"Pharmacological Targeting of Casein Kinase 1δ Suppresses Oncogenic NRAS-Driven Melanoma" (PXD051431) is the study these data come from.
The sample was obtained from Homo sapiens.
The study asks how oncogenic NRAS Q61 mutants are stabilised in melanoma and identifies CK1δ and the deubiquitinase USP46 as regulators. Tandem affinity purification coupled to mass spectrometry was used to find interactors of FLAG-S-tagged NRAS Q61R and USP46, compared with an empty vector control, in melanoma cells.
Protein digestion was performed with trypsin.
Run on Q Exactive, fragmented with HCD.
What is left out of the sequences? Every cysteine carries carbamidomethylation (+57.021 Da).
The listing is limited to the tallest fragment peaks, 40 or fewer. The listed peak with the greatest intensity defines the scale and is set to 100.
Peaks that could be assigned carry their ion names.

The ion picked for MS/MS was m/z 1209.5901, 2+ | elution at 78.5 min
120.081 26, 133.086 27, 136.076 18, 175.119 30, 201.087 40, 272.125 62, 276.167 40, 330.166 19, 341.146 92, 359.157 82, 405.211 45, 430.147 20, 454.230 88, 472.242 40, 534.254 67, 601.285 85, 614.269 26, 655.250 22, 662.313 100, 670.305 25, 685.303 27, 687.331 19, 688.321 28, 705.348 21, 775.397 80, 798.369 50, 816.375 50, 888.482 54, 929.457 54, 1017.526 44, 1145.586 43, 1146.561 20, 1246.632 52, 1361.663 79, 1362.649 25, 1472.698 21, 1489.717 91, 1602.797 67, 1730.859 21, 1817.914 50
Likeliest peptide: not identified